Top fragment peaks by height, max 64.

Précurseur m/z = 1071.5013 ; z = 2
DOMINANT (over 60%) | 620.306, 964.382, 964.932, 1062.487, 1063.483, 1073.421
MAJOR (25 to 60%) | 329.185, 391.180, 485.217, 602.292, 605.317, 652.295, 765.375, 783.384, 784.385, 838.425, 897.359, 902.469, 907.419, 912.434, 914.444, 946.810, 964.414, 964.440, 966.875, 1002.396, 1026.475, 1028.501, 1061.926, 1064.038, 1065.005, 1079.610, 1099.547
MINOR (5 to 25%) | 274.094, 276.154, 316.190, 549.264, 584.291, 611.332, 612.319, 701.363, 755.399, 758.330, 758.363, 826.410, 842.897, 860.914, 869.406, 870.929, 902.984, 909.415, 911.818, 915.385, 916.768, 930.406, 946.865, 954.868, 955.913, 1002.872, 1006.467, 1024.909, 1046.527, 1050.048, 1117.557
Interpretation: TINPDEIMTTNSGYTLDEK
Match confidence: very high, 99%
Chemical formula: C90H144N22O36S
Error: +2.2 ppm
Interpreted peaks: 276.154 = y2+ +EK | 391.180 = y3+ +D | 605.317 = y5+ +TL | 912.434 = y8+ +SGY | 1026.475 = y9+ +N | 907.419 = y16++ | 964.440 = y17++ +N | 329.185 = b3+ +TIN | 783.384 = b7+ | 914.444 = b8+ +M | 955.913 = y17-NH3++ | 652.295 = b6-H2O+ | 765.375 = b7-H2O+ | 755.399 = a7+ | 1062.487 = parent-H2O++ | 784.385 = b7+ isotope

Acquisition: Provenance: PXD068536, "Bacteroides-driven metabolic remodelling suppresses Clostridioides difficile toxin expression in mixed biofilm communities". Organism: Phocaeicola dorei CL02T00C15. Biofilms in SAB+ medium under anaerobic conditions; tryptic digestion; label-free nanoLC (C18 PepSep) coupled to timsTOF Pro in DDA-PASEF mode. Sample conditions: strain: CL02T00C15; medium: SAB+ broth. Digestion of the proteins employed trypsin. The instrument was timsTOF Pro.